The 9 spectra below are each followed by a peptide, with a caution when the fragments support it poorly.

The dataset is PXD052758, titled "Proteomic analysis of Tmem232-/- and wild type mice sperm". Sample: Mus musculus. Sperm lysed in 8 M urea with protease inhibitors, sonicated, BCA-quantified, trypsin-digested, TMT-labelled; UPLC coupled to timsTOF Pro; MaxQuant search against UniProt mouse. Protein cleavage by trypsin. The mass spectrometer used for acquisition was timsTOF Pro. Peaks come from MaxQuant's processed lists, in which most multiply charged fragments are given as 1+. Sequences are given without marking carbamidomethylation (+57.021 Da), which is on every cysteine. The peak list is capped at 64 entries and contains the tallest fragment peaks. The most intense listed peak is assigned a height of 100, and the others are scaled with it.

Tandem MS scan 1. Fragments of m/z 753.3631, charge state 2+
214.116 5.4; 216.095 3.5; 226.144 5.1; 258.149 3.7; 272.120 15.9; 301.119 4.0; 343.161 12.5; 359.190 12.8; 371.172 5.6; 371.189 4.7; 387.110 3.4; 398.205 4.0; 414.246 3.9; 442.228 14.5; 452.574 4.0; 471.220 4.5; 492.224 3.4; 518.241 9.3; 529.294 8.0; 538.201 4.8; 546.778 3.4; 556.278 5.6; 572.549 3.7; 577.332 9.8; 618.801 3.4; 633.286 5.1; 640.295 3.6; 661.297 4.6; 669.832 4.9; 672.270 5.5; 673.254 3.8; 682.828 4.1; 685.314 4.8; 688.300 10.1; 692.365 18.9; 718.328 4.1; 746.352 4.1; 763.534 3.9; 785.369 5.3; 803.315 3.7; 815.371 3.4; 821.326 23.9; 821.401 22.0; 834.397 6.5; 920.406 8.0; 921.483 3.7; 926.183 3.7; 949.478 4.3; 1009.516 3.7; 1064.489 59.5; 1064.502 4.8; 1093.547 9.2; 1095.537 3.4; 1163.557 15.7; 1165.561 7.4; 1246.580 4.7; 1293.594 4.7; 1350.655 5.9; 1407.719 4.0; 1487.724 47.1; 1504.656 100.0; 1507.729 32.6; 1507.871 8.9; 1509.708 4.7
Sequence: AAAEVN(deam)QEYGLDPK
Confidence: 85%
Close rivals: AAAEVNQ(deam)EYGLDPK 15%
Localization is not certain.
Modified residues: deamidation on N6
Error: +4.7 ppm
Order not shown by the fragments: N6-Q7, G10-L11, D12-K14
Fragment matches (best match): y(9) (1064.489) | y(7) (821.401) | y(6) (692.365) | y(10) (1163.557) | b(5) (442.228) | y(3) (359.190) | b(4) (343.161) | y(5) (529.294) | b(3) (214.116) | b(7) (685.314) | internal AAEV (371.189)

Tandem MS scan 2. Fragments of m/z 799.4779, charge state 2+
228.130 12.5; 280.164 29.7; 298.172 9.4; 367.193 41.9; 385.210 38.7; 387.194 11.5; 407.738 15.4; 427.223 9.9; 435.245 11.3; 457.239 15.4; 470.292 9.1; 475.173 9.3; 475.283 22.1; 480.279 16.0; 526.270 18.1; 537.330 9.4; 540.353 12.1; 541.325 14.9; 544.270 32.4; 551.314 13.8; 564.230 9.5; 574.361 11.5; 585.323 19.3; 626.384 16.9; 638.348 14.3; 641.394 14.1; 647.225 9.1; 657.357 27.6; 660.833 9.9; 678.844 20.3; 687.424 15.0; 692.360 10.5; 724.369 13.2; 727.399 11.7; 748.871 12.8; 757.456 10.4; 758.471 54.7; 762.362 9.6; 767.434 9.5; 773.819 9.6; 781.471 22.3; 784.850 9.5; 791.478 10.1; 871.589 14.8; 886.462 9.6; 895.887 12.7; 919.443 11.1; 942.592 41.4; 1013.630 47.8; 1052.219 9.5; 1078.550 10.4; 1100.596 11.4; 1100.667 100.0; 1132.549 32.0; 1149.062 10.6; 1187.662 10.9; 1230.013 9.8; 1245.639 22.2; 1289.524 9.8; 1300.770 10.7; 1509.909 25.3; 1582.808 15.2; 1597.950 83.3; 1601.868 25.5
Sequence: SPLSISAALALVSLGAK
Confidence: 95%
Close rivals: SPLSISAALAIVSLGAK 5%
The I/L forms fit the peaks equally well.
Modified residues: none
Error: -2.4 ppm
Order not shown by the fragments: S1-L3, S13-K17
Fragment matches (best match): y(12) (1100.667) | precursor (1597.950) | y(8) (758.471) | y(11) (1013.630) | b(4)-H2O (367.193) | y(10) (942.592) | b(4) (385.210) | b(3)-H2O (280.164) | y(5) (475.283) | b(6) (585.323) | b(5)-H2O (480.279) | y(7) (687.424) | b(7)-H2O (638.348) | b(8) (727.399) | y(6) (574.361) | y(14) (1300.770) | b(3) (298.172)

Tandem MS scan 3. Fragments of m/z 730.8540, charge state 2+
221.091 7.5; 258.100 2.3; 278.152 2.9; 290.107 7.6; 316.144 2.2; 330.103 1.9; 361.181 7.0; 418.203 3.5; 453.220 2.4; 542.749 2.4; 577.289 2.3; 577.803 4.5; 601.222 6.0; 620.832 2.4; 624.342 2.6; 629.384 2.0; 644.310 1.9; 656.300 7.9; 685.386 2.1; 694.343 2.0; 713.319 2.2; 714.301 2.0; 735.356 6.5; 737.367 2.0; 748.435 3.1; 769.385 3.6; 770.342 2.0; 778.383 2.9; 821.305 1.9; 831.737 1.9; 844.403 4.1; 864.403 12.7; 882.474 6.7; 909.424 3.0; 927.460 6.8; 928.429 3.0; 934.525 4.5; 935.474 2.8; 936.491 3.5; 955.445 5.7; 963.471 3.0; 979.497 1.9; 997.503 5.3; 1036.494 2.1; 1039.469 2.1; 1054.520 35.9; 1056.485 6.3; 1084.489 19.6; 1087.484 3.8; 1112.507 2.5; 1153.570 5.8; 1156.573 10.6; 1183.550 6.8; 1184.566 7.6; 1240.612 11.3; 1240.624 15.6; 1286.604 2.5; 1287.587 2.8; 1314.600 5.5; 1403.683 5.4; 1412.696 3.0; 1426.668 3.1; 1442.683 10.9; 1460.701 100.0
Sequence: GYSVGDLLQEVMK + a sodium ion in place of a proton (+21.982 Da) (site open)
Confidence: 90%
Fragment matches: precursor (1460.701) | y(9) (1054.520) | b(10) (1084.489) | y(11) (1240.624) | y(5) (656.300) | b(2) (221.091) | b(11) (1183.550) | y(7) (882.474) | y(10) (1153.570) | b(12) (1314.600) | y(12) (1403.683) | y(8) (997.503) | y(6) (769.385) | y(2) (278.152) | a(12) (1286.604) | y(10)++ (577.289) | y(9)-H2O (1036.494) | y(8)-H2O (979.497)

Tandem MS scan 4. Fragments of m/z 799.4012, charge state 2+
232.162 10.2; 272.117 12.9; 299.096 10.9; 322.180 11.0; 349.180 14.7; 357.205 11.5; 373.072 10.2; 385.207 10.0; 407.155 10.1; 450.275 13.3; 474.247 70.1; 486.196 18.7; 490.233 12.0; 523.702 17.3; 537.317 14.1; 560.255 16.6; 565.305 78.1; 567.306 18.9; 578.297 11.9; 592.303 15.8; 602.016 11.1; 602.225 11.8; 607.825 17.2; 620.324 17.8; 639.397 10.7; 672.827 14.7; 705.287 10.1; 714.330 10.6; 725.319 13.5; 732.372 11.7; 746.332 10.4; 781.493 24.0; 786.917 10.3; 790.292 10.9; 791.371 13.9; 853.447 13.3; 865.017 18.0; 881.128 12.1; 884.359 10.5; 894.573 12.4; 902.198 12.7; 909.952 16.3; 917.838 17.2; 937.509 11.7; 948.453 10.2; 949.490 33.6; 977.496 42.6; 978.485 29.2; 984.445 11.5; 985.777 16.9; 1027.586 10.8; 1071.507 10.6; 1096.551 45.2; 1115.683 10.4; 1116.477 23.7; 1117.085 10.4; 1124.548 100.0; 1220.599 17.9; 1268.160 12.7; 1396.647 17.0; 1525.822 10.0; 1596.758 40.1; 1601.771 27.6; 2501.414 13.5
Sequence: DRPPVPWEFPSSLA
Confidence: 60%
Fragment matches: b(9) (1124.548) | b(5) (565.305) | y(5) (474.247) | a(9) (1096.551) | b(8) (977.496) | a(8) (949.490) | a(5) (537.317) | internal PSSL (385.207)

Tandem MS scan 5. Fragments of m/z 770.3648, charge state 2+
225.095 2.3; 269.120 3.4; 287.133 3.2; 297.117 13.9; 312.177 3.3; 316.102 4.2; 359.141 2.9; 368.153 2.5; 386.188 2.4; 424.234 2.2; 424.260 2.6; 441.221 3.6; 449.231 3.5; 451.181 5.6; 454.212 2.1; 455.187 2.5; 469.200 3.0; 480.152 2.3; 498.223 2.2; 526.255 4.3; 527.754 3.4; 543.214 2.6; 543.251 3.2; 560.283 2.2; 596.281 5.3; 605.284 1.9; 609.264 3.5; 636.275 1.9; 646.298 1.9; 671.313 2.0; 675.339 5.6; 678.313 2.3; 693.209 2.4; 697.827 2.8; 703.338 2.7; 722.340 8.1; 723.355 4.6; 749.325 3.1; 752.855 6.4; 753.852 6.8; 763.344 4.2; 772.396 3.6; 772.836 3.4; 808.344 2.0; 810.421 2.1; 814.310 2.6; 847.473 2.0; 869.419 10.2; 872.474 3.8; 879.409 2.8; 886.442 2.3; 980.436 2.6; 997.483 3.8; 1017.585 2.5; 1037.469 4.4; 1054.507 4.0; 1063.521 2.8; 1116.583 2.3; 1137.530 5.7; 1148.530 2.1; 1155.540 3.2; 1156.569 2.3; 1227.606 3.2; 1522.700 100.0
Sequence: QGGAATGQFLCHHR
Confidence: 99%
Modified residues: only the fixed ones
Error: -0.7 ppm
Order not shown by the fragments: Q1-A5, H13-R14
Fragment matches: b(4)-NH3 (297.117) | y(6) (869.419) | y(5) (722.340) | y(9)-H2O (1137.530) | y(8)-NH3 (1037.469) | y(8) (1054.507) | y(7) (997.483) | y(3) (449.231) | y(4) (609.264) | y(8)++ (527.754) | y(2) (312.177) | b(7) (543.251) | internal TGQ (287.133) | y(9) (1155.540) | b(6)-NH3 (469.200) | y(13)-NH3++ (697.827) | y(7)-NH3 (980.436) | b(5)-NH3 (368.153) | b(3)-H2O (225.095) | b(8) (671.313) | y(10)-NH3++ (605.284)

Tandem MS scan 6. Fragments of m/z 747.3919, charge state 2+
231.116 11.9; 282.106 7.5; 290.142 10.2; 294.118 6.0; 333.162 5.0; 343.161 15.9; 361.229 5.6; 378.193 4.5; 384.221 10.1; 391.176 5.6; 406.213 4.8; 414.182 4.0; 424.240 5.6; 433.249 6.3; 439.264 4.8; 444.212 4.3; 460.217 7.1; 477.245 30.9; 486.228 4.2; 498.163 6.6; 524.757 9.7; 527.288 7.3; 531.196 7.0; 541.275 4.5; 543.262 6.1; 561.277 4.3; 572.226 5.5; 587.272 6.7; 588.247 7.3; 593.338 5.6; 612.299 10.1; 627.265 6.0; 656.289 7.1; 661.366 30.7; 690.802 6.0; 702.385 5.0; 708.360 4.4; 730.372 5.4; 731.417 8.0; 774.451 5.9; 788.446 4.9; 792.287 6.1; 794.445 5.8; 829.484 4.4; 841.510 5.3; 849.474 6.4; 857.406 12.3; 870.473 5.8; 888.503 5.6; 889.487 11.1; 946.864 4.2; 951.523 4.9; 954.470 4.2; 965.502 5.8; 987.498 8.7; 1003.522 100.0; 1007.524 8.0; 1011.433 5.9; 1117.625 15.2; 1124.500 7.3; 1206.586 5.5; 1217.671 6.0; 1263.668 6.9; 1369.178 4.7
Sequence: MVFIN(deam)NIALAQMK
Confidence: 55%
Close rivals: MVFINN(deam)IALAQMK 40%
Localization is not certain.
Fragment matches (best match): y(9) (1003.522) | y(4) (477.245) | y(6) (661.366) | internal IN(deam)N (343.161) | b(2) (231.116) | internal ALAQ (384.221) | y(4)-NH3 (460.217) | y(11) (1263.668) | y(7) (774.451) | y(8) (888.503) | y(3) (406.213)

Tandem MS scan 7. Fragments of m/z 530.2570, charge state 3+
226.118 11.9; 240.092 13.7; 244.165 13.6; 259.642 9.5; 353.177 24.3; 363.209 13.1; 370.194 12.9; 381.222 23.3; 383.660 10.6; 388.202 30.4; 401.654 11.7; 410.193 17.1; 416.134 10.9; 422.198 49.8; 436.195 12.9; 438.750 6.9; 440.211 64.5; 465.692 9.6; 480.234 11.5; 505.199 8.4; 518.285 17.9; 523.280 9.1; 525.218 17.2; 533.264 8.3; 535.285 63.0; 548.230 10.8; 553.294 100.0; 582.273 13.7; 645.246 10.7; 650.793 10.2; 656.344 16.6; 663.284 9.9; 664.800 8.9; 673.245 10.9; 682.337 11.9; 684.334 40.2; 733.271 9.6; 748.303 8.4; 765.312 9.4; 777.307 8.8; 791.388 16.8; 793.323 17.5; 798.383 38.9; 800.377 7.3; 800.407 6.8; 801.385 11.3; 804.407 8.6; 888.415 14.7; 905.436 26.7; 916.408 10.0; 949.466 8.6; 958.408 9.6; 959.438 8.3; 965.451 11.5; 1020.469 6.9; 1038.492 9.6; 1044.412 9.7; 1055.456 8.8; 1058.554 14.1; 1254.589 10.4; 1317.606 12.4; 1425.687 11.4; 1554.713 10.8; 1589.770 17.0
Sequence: QE(-h2o)ISIMNCLHHPK
Confidence: 50%
Close rivals: QEIS(-h2o)IMNCLHHPK 40%
Localization is not certain.
Fragment matches (best match): b(5) (553.294) | b(4) (440.211) | b(5)-H2O (535.285) | b(4)-H2O (422.198) | b(6) (684.334) | b(7) (798.383) | y(7) (905.436) | b(3) (353.177) | y(3) (381.222) | y(4) (518.285) | internal NCLH (525.218) | y(6) (791.388) | a(6) (656.344) | y(7)-NH3 (888.415) | b(2) (240.092) | y(2) (244.165) | y(3)-H2O (363.209) | b(8) (958.408) | y(4)++ (259.642) | b(11)-NH3++ (664.800)

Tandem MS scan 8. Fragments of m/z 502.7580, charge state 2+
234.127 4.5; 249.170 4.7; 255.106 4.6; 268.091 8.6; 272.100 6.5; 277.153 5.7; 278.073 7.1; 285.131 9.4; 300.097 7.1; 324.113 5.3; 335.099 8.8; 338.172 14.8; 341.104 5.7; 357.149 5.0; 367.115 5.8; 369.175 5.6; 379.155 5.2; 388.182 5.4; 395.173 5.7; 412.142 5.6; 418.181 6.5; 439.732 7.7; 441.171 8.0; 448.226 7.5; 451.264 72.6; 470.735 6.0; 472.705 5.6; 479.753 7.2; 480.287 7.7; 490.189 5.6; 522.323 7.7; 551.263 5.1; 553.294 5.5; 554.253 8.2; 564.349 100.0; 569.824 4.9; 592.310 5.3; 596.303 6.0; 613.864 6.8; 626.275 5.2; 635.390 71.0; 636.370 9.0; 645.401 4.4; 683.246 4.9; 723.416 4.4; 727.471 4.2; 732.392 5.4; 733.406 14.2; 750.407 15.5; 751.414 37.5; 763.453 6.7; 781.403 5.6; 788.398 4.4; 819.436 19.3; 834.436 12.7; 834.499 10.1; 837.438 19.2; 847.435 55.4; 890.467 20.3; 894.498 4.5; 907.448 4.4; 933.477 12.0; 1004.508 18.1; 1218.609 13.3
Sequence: GGAS(-h2o)DALLYR
Confidence: 80%
Fragment matches: y(4) (564.349) | y(3) (451.264) | y(5) (635.390) | y(8) (890.467) | y(7) (819.436) | precursor (1004.508) | y(6) (750.407) | b(7) (554.253) | b(6) (441.171) | internal LY (277.153) | internal S(-h2o)DAL (369.175) | y(6)-H2O (732.392) | b(4) (255.106)

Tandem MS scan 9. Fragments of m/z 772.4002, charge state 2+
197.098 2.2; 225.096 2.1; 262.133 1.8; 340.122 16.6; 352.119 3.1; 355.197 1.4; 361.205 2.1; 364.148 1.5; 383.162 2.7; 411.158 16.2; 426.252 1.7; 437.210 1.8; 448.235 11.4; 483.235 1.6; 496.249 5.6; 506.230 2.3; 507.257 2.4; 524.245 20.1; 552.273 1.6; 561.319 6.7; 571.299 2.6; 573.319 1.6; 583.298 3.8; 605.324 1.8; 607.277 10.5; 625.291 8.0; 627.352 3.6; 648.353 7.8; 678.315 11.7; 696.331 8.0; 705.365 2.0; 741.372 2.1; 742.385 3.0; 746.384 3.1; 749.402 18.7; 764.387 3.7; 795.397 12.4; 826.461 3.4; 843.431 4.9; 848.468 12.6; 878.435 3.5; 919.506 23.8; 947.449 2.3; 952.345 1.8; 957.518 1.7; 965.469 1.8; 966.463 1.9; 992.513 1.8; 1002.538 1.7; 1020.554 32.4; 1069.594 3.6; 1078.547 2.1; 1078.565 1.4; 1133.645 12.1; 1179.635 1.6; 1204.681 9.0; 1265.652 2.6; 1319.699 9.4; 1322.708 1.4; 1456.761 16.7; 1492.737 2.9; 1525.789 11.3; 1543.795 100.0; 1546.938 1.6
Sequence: no peptide assigned